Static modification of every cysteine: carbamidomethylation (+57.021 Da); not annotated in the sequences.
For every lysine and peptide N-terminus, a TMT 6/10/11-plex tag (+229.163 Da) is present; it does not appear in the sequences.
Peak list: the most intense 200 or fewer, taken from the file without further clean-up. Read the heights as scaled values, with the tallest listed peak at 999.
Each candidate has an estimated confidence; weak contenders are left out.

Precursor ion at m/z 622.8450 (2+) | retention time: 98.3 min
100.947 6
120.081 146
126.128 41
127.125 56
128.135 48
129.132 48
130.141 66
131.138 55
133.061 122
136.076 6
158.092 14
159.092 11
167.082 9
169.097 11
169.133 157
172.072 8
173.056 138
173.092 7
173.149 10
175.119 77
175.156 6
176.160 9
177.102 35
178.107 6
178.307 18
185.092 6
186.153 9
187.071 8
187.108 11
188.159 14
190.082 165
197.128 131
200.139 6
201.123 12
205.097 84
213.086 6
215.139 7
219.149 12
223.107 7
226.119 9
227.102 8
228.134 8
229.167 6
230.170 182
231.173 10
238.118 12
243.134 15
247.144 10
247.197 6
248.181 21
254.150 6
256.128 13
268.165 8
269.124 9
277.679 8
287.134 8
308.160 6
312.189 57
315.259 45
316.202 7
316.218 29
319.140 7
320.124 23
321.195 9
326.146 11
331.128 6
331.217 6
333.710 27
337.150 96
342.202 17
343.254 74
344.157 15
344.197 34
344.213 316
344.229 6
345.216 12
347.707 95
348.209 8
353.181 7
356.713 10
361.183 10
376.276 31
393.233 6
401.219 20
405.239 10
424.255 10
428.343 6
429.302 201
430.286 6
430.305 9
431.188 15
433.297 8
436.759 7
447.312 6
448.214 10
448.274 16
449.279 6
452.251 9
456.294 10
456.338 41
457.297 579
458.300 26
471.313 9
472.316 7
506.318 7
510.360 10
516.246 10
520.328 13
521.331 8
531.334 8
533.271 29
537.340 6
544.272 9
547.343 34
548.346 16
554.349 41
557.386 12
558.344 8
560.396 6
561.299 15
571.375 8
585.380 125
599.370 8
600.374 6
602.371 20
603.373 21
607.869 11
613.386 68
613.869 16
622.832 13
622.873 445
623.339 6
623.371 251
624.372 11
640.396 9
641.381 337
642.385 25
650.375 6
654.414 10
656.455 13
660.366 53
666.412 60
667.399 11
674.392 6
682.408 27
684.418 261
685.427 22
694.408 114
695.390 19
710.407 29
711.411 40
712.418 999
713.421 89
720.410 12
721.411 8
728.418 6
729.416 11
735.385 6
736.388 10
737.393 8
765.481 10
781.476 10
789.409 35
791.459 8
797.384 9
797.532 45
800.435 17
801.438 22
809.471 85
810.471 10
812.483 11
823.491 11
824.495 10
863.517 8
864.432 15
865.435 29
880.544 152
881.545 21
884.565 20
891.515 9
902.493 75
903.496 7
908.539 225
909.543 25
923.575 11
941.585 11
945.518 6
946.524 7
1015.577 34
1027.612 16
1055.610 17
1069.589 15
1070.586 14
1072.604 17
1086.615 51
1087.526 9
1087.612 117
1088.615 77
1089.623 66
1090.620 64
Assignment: NLPSAPVFGN - very high, 99%
Modifications: only the fixed ones | Molecular formula: C54[13C]4H90N13[15N]O16 | Monoisotopic mass: 1243.6764 Da | Precursor error: -0.7 ppm | Share of listed intensity explained: 63% | Backbone bonds with an ion: 9 of 9 | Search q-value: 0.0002 | Neutral mass: 1243.675 Da | Termini: one end was not made by the enzyme | Residues the ladder does not order: none
Identified fragments: 120.081 = Imm-F; 126.128 = tag reporter; 127.125 = tag reporter; 128.135 = tag reporter; 129.132 = tag reporter; 130.141 = tag reporter; 131.138 = tag reporter; 133.061 = y1; 167.082 = internal-PS-H2O; 169.097 = internal-AP; 169.133 = internal-PV-CO; 172.072 = y2-H2O; 173.056 = y2-NH3; 177.102 = internal-FG-CO; 178.107 = internal-FG-CO iso1; 185.092 = internal-PS; 190.082 = y2; 197.128 = internal-PV; 205.097 = internal-FG; 219.149 = internal-VF-CO; 230.170 = whole tag; 231.173 = whole tag iso1; 238.118 = internal-PSA-H2O; 247.144 = internal-VF; 256.128 = internal-PSA; 268.165 = internal-APV; 316.218 = a1; 319.140 = y3-H2O; 320.124 = y3-NH3; 337.150 = y3; 344.197 = internal-PVF; 344.213 = b1; 345.216 = b1 iso1; 353.181 = internal-PSAP; 401.219 = internal-PVFG; 429.302 = a2; 430.305 = a2 iso1; 452.251 = internal-PSAPV; 457.297 = b2; 458.300 = b2 iso1; 516.246 = y5-NH3; 533.271 = y5; 554.349 = b3; 613.386 = a4; 641.381 = b4; 642.385 = b4 iso1; 684.418 = a5; 685.427 = a5 iso1; 694.408 = b5-H2O; 695.390 = b5-NH3; 712.418 = b5; 713.421 = b5 iso1; 781.476 = a6; 791.459 = b6-H2O; 809.471 = b6; 810.471 = b6 iso1; 880.544 = a7; 881.545 = a7 iso1; 891.515 = b7-NH3; 908.539 = b7; 909.543 = b7 iso1; 1027.612 = a8; 1055.610 = b8

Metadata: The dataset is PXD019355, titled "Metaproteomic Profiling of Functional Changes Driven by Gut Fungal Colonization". The specimen is from Mus musculus. Protease for the digest: trypsin. Instrument used: Orbitrap Fusion Lumos. Fragmentation used: HCD.